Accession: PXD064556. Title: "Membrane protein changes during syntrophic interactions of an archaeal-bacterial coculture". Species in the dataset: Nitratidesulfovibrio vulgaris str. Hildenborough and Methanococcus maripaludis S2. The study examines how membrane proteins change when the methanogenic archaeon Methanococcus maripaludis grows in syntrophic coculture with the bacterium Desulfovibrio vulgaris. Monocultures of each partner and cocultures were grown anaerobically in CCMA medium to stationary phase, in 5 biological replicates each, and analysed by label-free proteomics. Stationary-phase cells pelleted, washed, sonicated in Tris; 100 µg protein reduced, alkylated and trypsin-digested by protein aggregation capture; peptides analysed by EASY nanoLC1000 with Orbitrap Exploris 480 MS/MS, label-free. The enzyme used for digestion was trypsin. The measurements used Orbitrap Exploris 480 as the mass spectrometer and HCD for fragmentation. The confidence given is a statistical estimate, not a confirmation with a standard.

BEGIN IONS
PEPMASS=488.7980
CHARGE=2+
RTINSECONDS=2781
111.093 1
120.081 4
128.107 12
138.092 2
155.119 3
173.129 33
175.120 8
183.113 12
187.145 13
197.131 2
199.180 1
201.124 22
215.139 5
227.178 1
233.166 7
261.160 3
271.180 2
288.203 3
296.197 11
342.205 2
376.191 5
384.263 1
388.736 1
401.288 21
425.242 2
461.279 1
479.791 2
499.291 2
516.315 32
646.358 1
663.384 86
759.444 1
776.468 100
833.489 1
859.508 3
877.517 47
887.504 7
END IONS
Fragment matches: 175.120 y1 | 288.203 y2 | 401.288 y3 | 516.315 y4 | 663.384 y5 | 776.468 y6 | 388.736 y6(2+) | 877.517 y7 | 201.124 b2 | 461.279 b4 | 271.180 y2-NH3 | 384.263 y3-NH3 | 499.291 y4-NH3 | 646.358 y5-NH3 | 759.444 y6-NH3 | 859.508 y7-H2O | 183.113 b2-H2O | 296.197 b3-H2O | 173.129 a2 | 479.791 parent-H2O(2+) | 187.145 internal TL-CO | 197.131 internal TL-H2O | 199.180 internal LL-CO | 215.139 internal TL | 227.178 internal LL | 233.166 internal LF-CO | 261.160 internal LF | 342.205 internal DLL | 120.081 immonium F
Possible sequences:
1. VTLFDLLR: almost certain, 99%
Share of listed intensity explained: 93%; Cleavages seen: 7 of 7; Organism: Methanococcus maripaludis; Observed mass: 975.581 Da